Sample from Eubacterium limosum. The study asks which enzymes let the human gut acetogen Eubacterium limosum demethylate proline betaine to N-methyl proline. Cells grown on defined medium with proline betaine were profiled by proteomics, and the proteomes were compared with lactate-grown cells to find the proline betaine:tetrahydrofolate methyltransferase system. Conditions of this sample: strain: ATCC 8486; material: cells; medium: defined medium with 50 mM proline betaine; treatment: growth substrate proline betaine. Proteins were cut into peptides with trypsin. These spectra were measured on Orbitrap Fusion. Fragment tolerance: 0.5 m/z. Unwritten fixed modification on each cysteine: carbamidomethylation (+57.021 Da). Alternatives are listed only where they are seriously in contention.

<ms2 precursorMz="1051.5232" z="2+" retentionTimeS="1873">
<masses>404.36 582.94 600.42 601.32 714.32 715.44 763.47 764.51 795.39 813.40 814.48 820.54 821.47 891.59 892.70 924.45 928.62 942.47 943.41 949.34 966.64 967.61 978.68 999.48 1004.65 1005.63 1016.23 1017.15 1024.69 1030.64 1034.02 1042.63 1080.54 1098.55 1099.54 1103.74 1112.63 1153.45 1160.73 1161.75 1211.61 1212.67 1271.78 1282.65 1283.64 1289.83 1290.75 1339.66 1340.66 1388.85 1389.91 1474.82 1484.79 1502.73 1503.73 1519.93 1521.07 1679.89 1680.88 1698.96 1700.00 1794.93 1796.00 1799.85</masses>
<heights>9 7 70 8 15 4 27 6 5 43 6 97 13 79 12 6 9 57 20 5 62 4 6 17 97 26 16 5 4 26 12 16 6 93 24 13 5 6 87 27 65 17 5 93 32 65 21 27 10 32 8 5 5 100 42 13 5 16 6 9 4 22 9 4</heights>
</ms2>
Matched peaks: 404.36 -> y4; 600.42 -> y6; 601.32 -> y6 iso1; 714.32 -> b6; 715.44 -> b6 iso1; 763.47 -> y7; 764.51 -> y7 iso1; 795.39 -> b7-H2O; 813.40 -> b7; 814.48 -> b7 iso1; 820.54 -> y8; 821.47 -> y8 iso1; 891.59 -> y9; 892.70 -> y9 iso1; 924.45 -> b8-H2O; 942.47 -> b8; 943.41 -> b8 iso1; 966.64 -> y18^2; 978.68 -> b19^2; 999.48 -> b9; 1004.65 -> y10; 1005.63 -> y10 iso1; 1042.63 -> precursor-H2O^2; 1080.54 -> b10-H2O; 1098.55 -> b10; 1099.54 -> b10 iso1; 1103.74 -> y11; 1160.73 -> y12; 1161.75 -> y12 iso1; 1211.61 -> b11; 1212.67 -> b11 iso1; 1271.78 -> y13-H2O; 1282.65 -> b12; 1283.64 -> b12 iso1; 1289.83 -> y13; 1290.75 -> y13 iso1; 1339.66 -> b13; 1340.66 -> b13 iso1; 1388.85 -> y14; 1389.91 -> y14 iso1; 1474.82 -> a14; 1484.79 -> b14-H2O; 1502.73 -> b14; 1503.73 -> b14 iso1; 1519.93 -> y15; 1521.07 -> y15 iso1; 1679.89 -> y16; 1698.96 -> b16; 1700.00 -> b16 iso1; 1794.93 -> y17; 1796.00 -> y17 iso1; 1799.85 -> b17
Peptide: GLHDCMVEGVLAGYPVTGVK
Confidence in the match: very high
Modified residues: only the fixed ones | Formula: C92H148N24O28S2 | Calculated monoisotopic mass: 2101.0336 Da | Precursor mass error: -0.8 ppm | Share of listed intensity explained: 94% | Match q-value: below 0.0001 | Protein: Elongation factor G (fusA, A0AAC9QUZ2) | Protein positions: 540-559 | Observed mass: 2101.032 Da